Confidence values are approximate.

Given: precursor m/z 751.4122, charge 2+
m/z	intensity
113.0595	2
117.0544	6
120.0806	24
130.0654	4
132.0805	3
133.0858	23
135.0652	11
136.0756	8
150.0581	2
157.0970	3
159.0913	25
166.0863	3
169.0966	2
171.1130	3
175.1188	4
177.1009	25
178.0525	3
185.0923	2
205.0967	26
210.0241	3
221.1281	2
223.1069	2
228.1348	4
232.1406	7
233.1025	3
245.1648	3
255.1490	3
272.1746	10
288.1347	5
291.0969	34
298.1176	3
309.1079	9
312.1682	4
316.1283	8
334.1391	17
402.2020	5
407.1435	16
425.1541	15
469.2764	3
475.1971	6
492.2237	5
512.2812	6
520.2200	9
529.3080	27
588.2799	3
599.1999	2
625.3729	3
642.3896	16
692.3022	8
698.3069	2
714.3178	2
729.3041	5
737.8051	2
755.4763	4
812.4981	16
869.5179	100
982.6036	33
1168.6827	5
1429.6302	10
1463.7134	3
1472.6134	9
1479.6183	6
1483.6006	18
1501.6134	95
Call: GFEWIGGILPSIGR
Estimated confidence: 99%
Mass error: +0.6 ppm
Intensity explained: 51%
Backbone bonds with an ion: 10 of 13
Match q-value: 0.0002
Taxon: Mus musculus
Specificity: one end was not made by the enzyme
Residues the ladder does not order: G1-F2, P10-I12
Marked peaks: 120.0806: immonium F | 157.0970: internal PS-CO | 159.0913: immonium W | 171.1130: internal IG | 175.1188: y1 | 177.1009: a2 | 185.0923: internal PS | 205.0967: b2 | 228.1348: internal IGG | 232.1406: y2 | 316.1283: b3-H2O | 334.1391: b3 | 492.2237: a4 | 512.2812: y5-NH3 | 520.2200: b4 | 529.3080: y5 | 642.3896: y6 | 755.4763: y7 | 812.4981: y8 | 869.5179: y9 | 982.6036: y10 | 1168.6827: y11

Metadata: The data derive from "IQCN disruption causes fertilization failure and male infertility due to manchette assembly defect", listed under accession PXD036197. The sample is from Mus musculus. Sample conditions: strain: C57BL/6J; material: testis; time: 8 weeks of age; extract: calmodulin immunoprecipitation eluate. Protease for the digest: trypsin. Acquisition instrument: Q Exactive HF. These are deconvoluted peaks, so an ion of higher charge, the precursor included, can appear at its 1+ m/z.